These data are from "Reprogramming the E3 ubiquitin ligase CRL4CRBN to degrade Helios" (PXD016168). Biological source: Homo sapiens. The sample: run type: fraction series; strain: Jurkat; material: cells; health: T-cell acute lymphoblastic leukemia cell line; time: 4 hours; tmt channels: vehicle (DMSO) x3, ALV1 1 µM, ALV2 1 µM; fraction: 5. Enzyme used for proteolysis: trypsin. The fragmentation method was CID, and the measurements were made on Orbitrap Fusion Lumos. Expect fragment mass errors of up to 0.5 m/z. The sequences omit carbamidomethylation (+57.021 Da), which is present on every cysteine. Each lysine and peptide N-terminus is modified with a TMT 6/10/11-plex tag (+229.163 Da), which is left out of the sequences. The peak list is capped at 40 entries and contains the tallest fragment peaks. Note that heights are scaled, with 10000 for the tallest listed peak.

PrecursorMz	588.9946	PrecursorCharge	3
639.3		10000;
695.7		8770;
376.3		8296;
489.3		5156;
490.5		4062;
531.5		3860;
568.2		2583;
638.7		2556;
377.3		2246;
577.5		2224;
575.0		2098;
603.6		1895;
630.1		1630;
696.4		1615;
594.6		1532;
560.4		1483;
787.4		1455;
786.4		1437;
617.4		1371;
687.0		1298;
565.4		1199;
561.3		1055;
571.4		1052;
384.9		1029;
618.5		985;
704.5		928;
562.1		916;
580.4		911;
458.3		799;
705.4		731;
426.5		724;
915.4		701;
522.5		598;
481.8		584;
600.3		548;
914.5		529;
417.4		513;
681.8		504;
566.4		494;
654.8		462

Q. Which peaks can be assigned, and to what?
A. 376.3 is y1 +K | 489.3 is y2 +I | 560.4 is y3 +A | 617.4 is y4 +G | 704.5 is y5 +S | 426.5 is y6^2+ +M(ox) | 600.3 is b4 | 786.4 is b6 +SV | 914.5 is b7 +Q | 531.5 is b8^2+ +M(ox) | 695.7 is b12^2+ | 384.9 is b6-H2O^2+ | 575.0 is b9^2+ or y9-NH3^2+ | 377.3 is y1 13C

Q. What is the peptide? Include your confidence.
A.
1. GQGQSVQM(ox)SGAIK (almost certain)

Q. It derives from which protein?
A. TBC1 domain family member 5 (TBC1D5, Q92609), residues 685 to 697.

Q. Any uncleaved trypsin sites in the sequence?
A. None.

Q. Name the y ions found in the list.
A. y1, y2, y3, y4, y5 and y6.

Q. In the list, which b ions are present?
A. b4, b6, b7, b8 and b12.